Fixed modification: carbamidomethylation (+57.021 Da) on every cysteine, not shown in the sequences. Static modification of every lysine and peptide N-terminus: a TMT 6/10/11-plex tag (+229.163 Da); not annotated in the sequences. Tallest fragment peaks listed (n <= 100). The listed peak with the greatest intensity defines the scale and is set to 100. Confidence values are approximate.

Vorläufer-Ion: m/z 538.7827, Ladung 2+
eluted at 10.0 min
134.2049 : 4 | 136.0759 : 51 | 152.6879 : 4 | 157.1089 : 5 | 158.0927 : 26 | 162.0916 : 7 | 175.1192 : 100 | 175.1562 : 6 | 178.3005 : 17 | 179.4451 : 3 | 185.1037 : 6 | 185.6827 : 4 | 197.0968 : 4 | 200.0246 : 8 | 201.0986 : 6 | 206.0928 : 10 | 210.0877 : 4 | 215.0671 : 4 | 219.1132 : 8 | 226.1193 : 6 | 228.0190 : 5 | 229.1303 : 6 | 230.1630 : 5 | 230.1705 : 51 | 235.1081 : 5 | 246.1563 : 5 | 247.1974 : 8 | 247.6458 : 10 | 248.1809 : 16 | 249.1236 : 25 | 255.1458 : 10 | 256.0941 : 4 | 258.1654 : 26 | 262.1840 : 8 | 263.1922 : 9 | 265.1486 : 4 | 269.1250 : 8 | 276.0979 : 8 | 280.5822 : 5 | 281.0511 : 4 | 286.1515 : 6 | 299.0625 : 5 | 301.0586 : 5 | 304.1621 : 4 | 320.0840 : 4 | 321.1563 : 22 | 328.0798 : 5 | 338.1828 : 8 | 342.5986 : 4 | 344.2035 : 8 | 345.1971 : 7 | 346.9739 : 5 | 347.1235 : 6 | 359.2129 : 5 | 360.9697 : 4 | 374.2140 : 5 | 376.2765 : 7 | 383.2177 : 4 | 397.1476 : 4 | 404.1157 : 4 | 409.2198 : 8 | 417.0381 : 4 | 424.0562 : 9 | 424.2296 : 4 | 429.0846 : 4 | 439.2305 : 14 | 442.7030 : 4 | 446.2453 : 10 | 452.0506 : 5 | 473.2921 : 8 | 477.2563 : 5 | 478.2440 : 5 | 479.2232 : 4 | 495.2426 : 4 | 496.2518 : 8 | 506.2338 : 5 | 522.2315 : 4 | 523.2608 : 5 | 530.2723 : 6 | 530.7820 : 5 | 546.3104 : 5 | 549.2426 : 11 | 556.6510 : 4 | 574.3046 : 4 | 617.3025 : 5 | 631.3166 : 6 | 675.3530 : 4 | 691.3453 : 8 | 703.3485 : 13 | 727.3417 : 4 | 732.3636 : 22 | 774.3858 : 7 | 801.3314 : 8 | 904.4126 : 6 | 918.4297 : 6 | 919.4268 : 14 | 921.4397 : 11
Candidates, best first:
* DTQEAQR: 98%
Mods: only the fixed ones
Mass error: +4.4 ppm
Explained intensity: 31%
Bond coverage: 6 of 6
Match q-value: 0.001
Taxon: Mus musculus
Order taken from the database: none
Explained peaks:
157.1089 y1-H2O+
158.0927 y1-NH3+
175.1192 y1+
230.1705 whole tag
286.1515 y2-NH3+
345.1971 b1+
374.2140 y3+
446.2453 b2+
530.2723 precursor-NH3++
546.3104 a3+
574.3046 b3+
631.3166 y5+
675.3530 a4+
703.3485 b4+
732.3636 y6+
774.3858 b5+

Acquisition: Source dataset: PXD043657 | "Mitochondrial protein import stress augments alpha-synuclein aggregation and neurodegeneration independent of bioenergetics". This sample is of Mus musculus origin. Conditions of this sample: material: spinal cord, Triton X-100 insoluble fraction; extract: 0.5% Triton X-100 insoluble fraction. Proteolysis was carried out with trypsin. Analysis was carried out on Orbitrap Fusion Lumos.